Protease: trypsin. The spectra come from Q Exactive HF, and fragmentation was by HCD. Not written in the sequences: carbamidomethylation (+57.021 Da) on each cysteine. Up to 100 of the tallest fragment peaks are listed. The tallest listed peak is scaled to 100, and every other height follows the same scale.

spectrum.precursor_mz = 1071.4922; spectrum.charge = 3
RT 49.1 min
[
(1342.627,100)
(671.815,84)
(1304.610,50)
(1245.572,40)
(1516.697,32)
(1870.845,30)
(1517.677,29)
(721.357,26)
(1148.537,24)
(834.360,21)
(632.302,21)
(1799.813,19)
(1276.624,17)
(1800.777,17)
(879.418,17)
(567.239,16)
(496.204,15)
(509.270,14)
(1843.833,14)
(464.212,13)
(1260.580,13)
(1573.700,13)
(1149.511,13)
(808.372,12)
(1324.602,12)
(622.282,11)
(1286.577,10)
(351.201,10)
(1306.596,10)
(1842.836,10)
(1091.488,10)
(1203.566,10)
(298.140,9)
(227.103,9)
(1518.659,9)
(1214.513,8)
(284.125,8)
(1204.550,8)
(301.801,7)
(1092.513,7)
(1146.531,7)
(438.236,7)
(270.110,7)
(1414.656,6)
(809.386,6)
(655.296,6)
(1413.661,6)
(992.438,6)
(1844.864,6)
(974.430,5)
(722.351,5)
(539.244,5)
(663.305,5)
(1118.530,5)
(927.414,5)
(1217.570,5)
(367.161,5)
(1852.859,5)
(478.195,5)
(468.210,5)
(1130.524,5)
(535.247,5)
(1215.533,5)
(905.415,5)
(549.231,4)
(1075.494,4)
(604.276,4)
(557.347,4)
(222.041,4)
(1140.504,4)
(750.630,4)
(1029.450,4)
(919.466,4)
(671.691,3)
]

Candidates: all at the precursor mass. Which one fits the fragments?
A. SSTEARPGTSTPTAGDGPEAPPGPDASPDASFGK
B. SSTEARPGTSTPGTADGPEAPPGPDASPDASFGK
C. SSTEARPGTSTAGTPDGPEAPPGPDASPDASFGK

Answer: C
Matches (b and y ions) = 18 for A, 19 for B and 21 for C.

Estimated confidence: 99%
Fragment ions:
y14 1342.627
y14^2 671.815
b14 1304.610
y13 1245.572
b16 1516.697
b20 1870.845
y7 721.357
y12 1148.537
b6 632.302
b19 1799.813
y9 879.418
int PDGPEA 567.239
int PDGPE 496.204
y5 509.270
a20 M+1 1843.833
int PPGPD 464.212
b17 1573.700
y8 808.372
y14-H2O 1324.602
b14-H2O 1286.577
y3 351.201
a20 1842.836
y11 1091.488
b13 1203.566
int PEA 298.140
int PE 227.103
int GPE 284.125
b12 1146.531
y4 438.236
int PDG 270.110
y15 M+1 1414.656
y15 1413.661
y14-NH3^2 663.305
b20-NH3^2 927.414
int PDGP 367.161
b20-H2O 1852.859
int PDASP 468.210
y12-H2O 1130.524
int PPGPDA 535.247
b11 1075.494